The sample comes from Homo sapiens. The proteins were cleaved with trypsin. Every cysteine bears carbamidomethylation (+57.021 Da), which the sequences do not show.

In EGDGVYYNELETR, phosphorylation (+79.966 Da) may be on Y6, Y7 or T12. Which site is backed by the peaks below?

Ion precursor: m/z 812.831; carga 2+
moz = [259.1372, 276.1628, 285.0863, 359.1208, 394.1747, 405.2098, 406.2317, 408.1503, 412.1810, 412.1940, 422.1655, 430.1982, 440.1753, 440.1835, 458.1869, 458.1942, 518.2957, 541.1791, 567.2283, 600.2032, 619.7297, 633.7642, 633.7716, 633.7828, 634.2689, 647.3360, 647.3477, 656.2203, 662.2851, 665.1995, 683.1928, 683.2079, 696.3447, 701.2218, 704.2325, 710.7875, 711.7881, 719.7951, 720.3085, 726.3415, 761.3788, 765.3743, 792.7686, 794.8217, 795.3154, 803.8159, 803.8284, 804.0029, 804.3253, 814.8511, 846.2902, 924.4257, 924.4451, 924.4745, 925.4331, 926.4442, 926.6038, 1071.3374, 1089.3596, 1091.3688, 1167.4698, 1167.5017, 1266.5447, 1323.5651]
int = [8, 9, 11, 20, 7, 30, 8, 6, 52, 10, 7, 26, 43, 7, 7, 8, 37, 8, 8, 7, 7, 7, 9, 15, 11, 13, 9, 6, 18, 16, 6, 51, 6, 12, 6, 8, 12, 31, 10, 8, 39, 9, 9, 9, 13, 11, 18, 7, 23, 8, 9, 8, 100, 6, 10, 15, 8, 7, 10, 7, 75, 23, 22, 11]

When tested against b6 at 701.2218 and y7 at 924.4451, the placement at Y6 holds and the placement at Y7 does not. Judged by y4 at 518.2957, y6 at 761.3788 and y7 at 924.4451, the fit is to Y6 and not to T12. The answer is Y6, corresponding to EGDGVY[+79.9663]YNELETR.

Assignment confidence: firm
Annotation: 276.1628: y2; 405.2098: y3; 518.2957: y4; 647.3360: y5; 761.3788: y6; 924.4451: y7; 1167.4698: y8; 1266.5447: y9; 633.7716: y9^2; 1323.5651: y10; 662.2851: y10^2; 719.7951: y11^2; 359.1208: b4; 458.1869: b5; 701.2218: b6; 259.1372: y2-NH3; 710.7875: y11-H2O^2; 440.1753: b5-H2O; 683.2079: b6-H2O; 1089.3596: b9-H2O; 803.8284: p-H2O^2; 804.3253: p-NH3^2; 634.2689: y9^2 13C